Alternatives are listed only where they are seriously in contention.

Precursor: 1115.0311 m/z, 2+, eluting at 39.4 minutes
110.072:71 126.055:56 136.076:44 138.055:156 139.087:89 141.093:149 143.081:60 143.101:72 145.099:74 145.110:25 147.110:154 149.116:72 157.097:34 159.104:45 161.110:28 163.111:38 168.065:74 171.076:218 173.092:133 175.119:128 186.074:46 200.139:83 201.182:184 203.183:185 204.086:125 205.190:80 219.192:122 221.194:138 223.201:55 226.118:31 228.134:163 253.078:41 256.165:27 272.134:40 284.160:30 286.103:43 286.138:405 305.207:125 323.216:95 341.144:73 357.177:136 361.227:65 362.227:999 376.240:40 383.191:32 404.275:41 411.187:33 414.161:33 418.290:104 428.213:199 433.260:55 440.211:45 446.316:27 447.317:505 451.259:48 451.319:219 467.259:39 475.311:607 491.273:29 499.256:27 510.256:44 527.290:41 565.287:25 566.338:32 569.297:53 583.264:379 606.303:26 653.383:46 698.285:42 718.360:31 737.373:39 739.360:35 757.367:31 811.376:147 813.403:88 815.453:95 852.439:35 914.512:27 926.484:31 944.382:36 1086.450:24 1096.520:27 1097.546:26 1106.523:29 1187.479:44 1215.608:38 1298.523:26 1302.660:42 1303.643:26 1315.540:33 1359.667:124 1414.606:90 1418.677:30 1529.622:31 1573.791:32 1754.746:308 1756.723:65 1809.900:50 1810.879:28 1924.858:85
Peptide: [iTRAQ8plex]-GIPQDVQTC[Carbamidomethyl]DIDYMNR
Certainty: 0.99
Elemental formula: C86[13C]7H149N26[15N]O32S2
Monoisotopic mass: 2228.0509 Da
Mass error: -1.4 ppm
Bond coverage: 12 of 15
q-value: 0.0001
Protein match: Alpha glucosidase (C7M84_014136, A0A423SUA5)
Protein positions: 307-322
Precursor neutral mass: 2228.048 Da
Peptide ends: one end was not made by the enzyme
Residues whose order the peaks leave open: P3-Q4, Y13-N15
Identified fragments:
m/z 175.12: y1
m/z 583.26: y4
m/z 698.29: y5
m/z 811.38: y6
m/z 1086.45: y8
m/z 1187.48: y9
m/z 1315.54: y10
m/z 1414.61: y11
m/z 1529.62: y12
m/z 1754.75: y14
m/z 362.23: b1
m/z 475.31: b2
m/z 815.45: b5
m/z 914.51: b6
m/z 1303.64: b9
m/z 1418.68: b10
m/z 272.13: y2-NH3
m/z 1298.52: y10-NH3
m/z 447.32: a2
m/z 1106.52: p-NH3(2+)
m/z 341.14: internal PQD
m/z 440.21: internal PQDV
m/z 136.08: imm. Y

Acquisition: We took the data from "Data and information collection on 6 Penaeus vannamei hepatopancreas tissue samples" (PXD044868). Sample from Penaeus vannamei. Experimental condition: material: hepatopancreas; treatment: white spot syndrome virus infection; time: 12 h post infection. Protein digestion was performed with trypsin. The data come from Q Exactive HF.